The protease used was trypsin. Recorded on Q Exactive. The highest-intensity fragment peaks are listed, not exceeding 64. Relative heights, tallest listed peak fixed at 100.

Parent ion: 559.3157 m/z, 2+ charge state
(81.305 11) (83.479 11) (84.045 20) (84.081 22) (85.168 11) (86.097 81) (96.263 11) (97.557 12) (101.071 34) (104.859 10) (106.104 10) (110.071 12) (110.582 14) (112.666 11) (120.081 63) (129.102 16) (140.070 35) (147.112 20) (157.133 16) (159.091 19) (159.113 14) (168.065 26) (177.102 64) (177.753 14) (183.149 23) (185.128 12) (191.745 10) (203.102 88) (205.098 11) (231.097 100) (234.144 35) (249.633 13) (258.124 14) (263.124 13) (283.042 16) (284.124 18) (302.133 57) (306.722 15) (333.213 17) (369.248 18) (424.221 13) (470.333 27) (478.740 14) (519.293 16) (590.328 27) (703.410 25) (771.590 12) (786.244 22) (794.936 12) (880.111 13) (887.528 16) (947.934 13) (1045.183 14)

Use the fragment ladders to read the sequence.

Since the precursor at m/z 559.3157 has charge 2+, its neutral mass is 1116.617 Da.

y series read C-terminus first; origin at water plus a proton (19.018):
y1 147.112: +128.094 = K
y2 234.144: +87.032 = S
y3 333.213: +99.069 = V
y4 519.293: +186.080 = W
y5 590.328: +71.035 = A
y6 703.410: +113.082 = L/I
y8 887.528: +184.118 = possibly A + L/I
Delta (MH+ - last y): 230.10 = possibly E + T, or M + V

With a proton (1.007) as the starting point, the b ladder from the N-terminus reads:
b2 231.097: +230.090 = possibly E + T, or M + V
b3 302.133: +71.036 = A

Joining the ladders at b 302.133 and y 703.410: 113.09 = L/I

Result: [230.090 Da]ALLAWVSK, incomplete where a mass is shown. Leu and Ile weigh the same, so both are written L.

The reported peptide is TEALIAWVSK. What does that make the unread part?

- TE: calculated 230.090, observed 230.090
Calculated mass 1116.618 Da; observed 1116.617 Da.

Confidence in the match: near certain
Peak identities: 147.112 y1 | 234.144 y2 | 333.213 y3 | 519.293 y4 | 590.328 y5 | 703.410 y6 | 887.528 y8 | 231.097 b2 | 302.133 b3 | 129.102 y1-H2O | 284.124 b3-H2O | 203.102 a2 | 157.133 int AL-CO | 185.128 int AL | 258.124 int AW | 369.248 int ALIA | 84.045 Imm-E-H2O | 84.081 Imm-K-NH3 | 86.097 Imm-L/I | 159.091 Imm-W